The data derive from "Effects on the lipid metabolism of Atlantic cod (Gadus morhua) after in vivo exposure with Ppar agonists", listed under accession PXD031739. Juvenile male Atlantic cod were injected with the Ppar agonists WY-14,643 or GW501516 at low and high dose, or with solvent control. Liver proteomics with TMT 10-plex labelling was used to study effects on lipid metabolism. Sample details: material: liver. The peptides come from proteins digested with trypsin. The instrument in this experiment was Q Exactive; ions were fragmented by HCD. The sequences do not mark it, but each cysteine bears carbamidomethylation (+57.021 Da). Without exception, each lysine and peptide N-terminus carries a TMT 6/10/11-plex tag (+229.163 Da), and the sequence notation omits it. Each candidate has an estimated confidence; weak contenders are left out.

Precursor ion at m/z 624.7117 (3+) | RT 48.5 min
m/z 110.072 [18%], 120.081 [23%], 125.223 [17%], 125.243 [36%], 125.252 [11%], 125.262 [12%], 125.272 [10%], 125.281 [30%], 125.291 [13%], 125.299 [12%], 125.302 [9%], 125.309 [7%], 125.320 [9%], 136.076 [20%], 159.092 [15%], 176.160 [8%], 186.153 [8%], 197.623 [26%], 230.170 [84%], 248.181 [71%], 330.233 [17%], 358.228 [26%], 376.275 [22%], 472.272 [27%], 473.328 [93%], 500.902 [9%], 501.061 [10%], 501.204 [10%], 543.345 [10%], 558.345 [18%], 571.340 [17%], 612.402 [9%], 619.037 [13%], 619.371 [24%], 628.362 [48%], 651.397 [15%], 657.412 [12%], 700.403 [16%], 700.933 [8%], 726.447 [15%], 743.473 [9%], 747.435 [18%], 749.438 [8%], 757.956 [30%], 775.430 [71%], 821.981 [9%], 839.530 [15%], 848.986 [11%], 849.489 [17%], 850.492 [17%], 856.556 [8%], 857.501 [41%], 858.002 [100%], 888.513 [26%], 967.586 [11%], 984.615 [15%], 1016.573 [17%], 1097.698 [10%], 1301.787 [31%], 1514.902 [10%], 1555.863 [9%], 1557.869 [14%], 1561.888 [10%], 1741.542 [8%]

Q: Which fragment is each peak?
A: 473.328 -> y2; 230.170 -> tag ion; 775.430 -> b5; 628.362 -> b4; 1301.787 -> y9; 757.956 -> y11^2+; 472.272 -> b2; 888.513 -> b6; 358.228 -> b1; 619.371 -> precursor-NH3^3+ isotope; 120.081 -> imm(F); 376.275 -> y1; 747.435 -> a5; 330.233 -> a1; 571.340 -> b3; 1016.573 -> b7; 700.403 -> b10^2+; 651.397 -> y9^2+; 984.615 -> y6; 726.447 -> y4-NH3; 839.530 -> y5-NH3; 619.037 -> precursor-NH3^3+; 967.586 -> y6-NH3; 543.345 -> a3; 1097.698 -> y7; 1514.902 -> y11; 743.473 -> y4; 612.402 -> y3-NH3; 700.933 -> y10^2+; 749.438 -> y11-NH3^2+; 856.556 -> y5

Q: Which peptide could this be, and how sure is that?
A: QNVGFIQLNRPK
Estimated probability: 99%

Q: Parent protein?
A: Enoyl-CoA hydratase, mitochondrial (echs1, A0A8C4Z1G1), residues 47 to 58.

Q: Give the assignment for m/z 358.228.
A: The signal at m/z 358.228 corresponds to b1, namely the first residue (Q), charge 1+.